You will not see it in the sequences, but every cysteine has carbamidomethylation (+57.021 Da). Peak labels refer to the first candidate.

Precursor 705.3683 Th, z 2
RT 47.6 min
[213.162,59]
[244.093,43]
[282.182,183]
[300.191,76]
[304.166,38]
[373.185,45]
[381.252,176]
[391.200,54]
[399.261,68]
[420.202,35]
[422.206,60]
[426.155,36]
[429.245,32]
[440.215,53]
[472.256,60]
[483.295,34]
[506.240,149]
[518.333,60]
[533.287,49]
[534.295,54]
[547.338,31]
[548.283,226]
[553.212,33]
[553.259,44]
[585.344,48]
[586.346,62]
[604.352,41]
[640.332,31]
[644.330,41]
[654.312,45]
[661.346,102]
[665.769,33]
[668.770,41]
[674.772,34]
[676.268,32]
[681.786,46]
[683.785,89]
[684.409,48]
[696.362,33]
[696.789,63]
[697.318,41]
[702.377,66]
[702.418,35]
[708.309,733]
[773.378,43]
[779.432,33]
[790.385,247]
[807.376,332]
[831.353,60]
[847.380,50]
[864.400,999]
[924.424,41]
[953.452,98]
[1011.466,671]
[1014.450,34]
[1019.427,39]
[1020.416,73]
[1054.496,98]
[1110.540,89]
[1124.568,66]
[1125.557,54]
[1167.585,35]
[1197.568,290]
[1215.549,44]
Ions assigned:
* 864.40 = y8
* 708.31 = y6
* 1011.47 = y9
* 807.38 = y7
* 1197.57 = y11
* 548.28 = y5
* 282.18 = b3-H2O
* 381.25 = b4-H2O
* 506.24 = y9²⁺
* 1110.54 = y10
* 300.19 = b3
* 399.26 = b4
* 213.16 = b2
* 391.20 = internal-SVFG
* 847.38 = y8-NH3
* 585.34 = b6-H2O
* 684.41 = b7-H2O
* 304.17 = internal-VFG
* 702.42 = b7
* 696.36 = precursor-H2O²⁺
Leading candidate: LVSVFGVCGSQTR [near certain]
Modifications: only the fixed ones; Bonds covered: 7 of 12; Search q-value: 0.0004; Neutral mass: 1408.722 Da

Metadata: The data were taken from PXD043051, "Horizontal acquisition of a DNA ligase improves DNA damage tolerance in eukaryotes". Derived from Adineta vaga. Sample details: material: whole animal soluble protein extract. Enzyme used for proteolysis: trypsin. Measurements were performed with timsTOF Pro as the instrument.